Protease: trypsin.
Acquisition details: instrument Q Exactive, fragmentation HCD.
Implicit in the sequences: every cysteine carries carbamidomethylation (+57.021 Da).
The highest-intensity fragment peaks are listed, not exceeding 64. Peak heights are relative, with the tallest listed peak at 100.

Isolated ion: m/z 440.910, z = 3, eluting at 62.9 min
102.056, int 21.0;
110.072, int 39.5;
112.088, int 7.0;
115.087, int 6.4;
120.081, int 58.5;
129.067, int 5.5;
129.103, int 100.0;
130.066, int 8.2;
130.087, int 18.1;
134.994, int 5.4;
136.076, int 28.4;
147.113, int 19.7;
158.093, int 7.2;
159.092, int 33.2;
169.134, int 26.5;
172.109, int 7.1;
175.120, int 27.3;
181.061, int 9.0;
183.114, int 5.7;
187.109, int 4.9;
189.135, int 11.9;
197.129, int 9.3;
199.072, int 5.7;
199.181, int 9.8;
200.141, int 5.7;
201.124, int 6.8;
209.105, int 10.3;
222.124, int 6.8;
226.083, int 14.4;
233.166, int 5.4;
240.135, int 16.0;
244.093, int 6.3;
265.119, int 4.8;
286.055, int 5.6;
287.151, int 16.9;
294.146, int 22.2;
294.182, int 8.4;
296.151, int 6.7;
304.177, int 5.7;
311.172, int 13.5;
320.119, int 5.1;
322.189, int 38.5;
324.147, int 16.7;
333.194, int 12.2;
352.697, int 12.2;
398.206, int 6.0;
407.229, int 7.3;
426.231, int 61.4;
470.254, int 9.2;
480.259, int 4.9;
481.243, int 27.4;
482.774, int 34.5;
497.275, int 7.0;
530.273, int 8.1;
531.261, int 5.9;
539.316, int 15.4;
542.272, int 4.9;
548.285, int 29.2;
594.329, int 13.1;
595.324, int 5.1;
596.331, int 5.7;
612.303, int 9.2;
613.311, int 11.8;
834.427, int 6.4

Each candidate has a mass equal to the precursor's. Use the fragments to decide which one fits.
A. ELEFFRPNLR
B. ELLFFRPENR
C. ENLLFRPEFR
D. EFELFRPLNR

ENLLFRPEFR, option C. Matched b and y ions: 2 for A, 2 for B, 9 for C and 2 for D.

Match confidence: near certain
Explained peaks:
* 175.12 = y1
* 322.19 = y2
* 548.29 = y4
* 352.70 = y5++
* 426.23 = y6++
* 482.77 = y7++
* 539.32 = y8++
* 596.33 = y9++
* 244.09 = b2
* 158.09 = y1-NH3
* 304.18 = y2-H2O
* 530.27 = y4-H2O
* 531.26 = y4-NH3
* 834.43 = y6-NH3
* 226.08 = b2-H2O
* 102.06 = a1
* 112.09 = imm R-NH3
* 120.08 = imm F